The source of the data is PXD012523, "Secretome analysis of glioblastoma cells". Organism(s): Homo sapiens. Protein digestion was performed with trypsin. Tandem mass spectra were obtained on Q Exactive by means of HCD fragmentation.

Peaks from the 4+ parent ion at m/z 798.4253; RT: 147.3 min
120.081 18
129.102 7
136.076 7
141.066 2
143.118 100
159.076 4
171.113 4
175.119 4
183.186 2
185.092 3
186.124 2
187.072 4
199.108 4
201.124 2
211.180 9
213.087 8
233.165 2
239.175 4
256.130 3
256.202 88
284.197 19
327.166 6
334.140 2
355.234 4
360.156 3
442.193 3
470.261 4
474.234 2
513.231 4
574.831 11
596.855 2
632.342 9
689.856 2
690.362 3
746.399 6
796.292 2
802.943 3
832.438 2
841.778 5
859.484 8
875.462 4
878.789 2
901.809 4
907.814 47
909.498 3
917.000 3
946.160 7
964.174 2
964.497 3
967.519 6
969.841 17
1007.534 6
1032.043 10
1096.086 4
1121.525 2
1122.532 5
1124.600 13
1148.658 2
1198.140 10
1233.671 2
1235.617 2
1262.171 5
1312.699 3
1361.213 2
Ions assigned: y1 +R (175.119), y10 (1148.658), y10++ (574.831), y11++ +D (632.342), y12++ +D (689.856), y13++ +L (746.399), y14++ +L (802.943), y15++ +L (859.484), y16++ +D (917.000), y17++ +T (967.519), y18++ +E (1032.043), y19++ +K (1096.086), y20++ +G (1124.600), y21++ +F (1198.140), y23++ +GA (1262.171), y23+++ (841.778), y24++ +T (1312.699), y24+++ (875.462), y25++ +P (1361.213), y25+++ (907.814), y26+++ +D (946.160), y27+++ +A (969.841), y28+++ +L (1007.534), b1 +[Carbamidomethyl]-L (171.113), b2 +L (284.197), b3 +A (355.234), b4 +D (470.261), b18++ (964.497), y7-NH3 (832.438), a1 (143.118), a2 (256.202), int TG-H2O (141.066), int TG (159.076), int DP-CO (185.092), int GK (186.124), int AD (187.072), int PT (199.108), int SL (201.124), int DP (213.087), int PTG (256.130), int PTGA (327.166), int PTGAF (474.234), Imm-F (120.081), y12++ isotope (690.362)
Proposed peptide: [Carbamidomethyl]-LLADPTGAFGKETDLLLDDSLVSIFGNRR
Est. probability: 80%
Precursor neutral mass: 3189.672 Da